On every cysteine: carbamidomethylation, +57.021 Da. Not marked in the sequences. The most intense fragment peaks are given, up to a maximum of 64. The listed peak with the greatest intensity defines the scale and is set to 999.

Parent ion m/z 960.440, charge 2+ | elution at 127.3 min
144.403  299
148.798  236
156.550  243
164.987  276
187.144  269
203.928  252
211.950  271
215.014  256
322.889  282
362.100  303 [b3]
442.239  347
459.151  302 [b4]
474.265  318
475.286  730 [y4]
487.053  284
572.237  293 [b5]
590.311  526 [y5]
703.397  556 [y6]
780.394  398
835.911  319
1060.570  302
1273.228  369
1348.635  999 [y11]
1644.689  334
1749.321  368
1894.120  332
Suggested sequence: MDDPLCENEILDSLQK
Confidence in the match: probable
Calculated mass: 1918.8652 Da
Cleavages seen: 6 of 15
From protein: Glycine cleavage system P protein (GLDC, A0A671UIU6)
Protein's organism: Sparus aurata
Precursor neutral mass: 1918.865 Da
Order taken from the database: M1-D3, C6-I10, S13-K16

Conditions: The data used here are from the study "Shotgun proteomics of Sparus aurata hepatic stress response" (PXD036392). Sample from Sparus aurata. Protease used: trypsin. Instrument = Q Exactive.